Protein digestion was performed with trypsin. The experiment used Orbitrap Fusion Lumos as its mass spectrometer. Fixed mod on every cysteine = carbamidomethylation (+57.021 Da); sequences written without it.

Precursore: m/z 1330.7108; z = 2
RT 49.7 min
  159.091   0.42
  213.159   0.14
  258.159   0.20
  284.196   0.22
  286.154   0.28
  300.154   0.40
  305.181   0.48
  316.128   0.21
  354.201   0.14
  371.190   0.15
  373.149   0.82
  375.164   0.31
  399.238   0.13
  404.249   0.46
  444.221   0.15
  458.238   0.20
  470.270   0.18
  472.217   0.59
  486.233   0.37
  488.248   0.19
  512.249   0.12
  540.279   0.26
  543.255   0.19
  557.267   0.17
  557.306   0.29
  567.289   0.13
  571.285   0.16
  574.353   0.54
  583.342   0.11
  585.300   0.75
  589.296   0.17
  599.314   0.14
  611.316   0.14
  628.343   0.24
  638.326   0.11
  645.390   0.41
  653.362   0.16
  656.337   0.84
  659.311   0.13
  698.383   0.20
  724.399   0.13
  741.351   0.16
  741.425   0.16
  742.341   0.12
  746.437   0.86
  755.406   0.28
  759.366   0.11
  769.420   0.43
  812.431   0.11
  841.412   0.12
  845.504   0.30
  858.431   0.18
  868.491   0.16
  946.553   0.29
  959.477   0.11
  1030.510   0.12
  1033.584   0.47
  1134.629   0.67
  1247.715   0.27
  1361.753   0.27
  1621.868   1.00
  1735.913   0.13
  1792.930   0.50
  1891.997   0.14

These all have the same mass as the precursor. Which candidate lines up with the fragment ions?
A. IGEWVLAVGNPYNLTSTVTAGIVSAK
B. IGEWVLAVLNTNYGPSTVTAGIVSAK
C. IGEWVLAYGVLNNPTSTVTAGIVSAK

IGEWVLAVGNPYNLTSTVTAGIVSAK, option A. Count of matched b and y ions: 21 for A, 16 for B and 15 for C.

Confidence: 99%
Marked peaks: 159.09 (Imm-W), 213.16 (int VL), 258.16 (int WV-CO), 284.20 (int VLA), 286.15 (int WV), 300.15 (b3), 305.18 (y3), 316.13 (int EW), 373.15 (int GEW), 375.16 (int NPY), 399.24 (int WVL), 404.25 (y4), 458.24 (a4), 472.22 (int GEWV), 486.23 (b4), 488.25 (int PYNL), 557.31 (a5), 567.29 (b5-H2O), 574.35 (y6), 585.30 (b5), 589.30 (int PYNLT), 645.39 (y7), 698.38 (b6), 741.43 (a7), 746.44 (y8), 769.42 (b7), 845.50 (y9), 868.49 (b8), 946.55 (y10), 1033.58 (y11), 1134.63 (y12), 1247.72 (y13), 1361.75 (y14), 1621.87 (y16), 1735.91 (y17), 1792.93 (y18), 1892.00 (y19)